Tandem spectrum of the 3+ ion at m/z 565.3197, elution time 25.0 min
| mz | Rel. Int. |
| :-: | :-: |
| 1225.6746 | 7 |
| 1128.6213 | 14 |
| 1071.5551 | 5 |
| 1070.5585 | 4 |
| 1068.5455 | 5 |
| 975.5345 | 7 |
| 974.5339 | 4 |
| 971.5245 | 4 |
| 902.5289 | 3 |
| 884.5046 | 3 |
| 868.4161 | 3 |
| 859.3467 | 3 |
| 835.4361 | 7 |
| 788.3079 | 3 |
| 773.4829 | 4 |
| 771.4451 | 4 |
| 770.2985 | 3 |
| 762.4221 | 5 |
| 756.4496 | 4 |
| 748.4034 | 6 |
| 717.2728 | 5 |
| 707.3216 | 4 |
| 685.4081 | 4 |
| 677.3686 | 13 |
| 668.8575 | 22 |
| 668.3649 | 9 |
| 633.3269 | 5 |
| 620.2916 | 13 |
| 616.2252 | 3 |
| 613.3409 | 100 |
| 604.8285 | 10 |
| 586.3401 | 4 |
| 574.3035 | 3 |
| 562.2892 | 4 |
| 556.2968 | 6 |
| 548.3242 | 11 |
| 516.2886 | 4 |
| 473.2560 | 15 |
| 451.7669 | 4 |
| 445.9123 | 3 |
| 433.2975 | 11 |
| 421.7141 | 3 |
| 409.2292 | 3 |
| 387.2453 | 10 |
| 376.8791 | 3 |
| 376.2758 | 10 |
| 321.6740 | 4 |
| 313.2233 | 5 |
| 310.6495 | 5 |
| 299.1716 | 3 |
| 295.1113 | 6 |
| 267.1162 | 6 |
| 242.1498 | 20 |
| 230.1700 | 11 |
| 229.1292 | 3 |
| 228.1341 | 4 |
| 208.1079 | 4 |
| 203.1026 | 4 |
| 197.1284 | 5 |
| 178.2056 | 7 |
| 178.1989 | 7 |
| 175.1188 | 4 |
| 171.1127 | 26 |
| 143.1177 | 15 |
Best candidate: VAAVQPPEEGPSRK[TMT6plex], probability 99%
Mods: a TMT 6/10/11-plex tag on K14
Elemental formula: C71[13C]4H125N20[15N]O23
Calculated mass: 1692.9362 Da
Explained intensity: 61%
Cleavages seen: 9 of 13
Protein: Eukaryotic translation initiation factor 4B (Eif4b, Q8BGD9)
Position in protein: 512-525
Species: Mus musculus
Annotation: 613.34 is y9^2+; 171.11 is b2; 668.86 is y10-NH3^2+; 242.15 is b3; 143.12 is a2; 1128.62 is y8; 677.37 is y10^2+; 230.17 is cleaved tag; 548.32 is b6-H2O; 604.83 is y9-NH3^2+; 387.25 is y5^2+; 376.28 is y1; 668.36 is y10-H2O^2+; 1225.67 is y9; 556.30 is y8-NH3^2+; 762.42 is y12^2+; 451.77 is y6^2+; 773.48 is y5; 228.13 is int(VQ); 516.29 is y7^2+; 756.45 is y5-NH3; 902.53 is y6; 299.17 is int(AVQ)

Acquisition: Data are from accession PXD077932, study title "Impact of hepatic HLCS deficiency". The sample analysed here came from Mus musculus. The sample: run type: fraction series; material: liver; genotype: Hlcs floxed; time: 24 h fasted; tmt mix: eGFP-injected control and iCre-injected Hlcs liver knockout; fraction: 8. Proteins were proteolysed with trypsin. Spectra were recorded on Orbitrap Fusion Lumos using HCD fragmentation.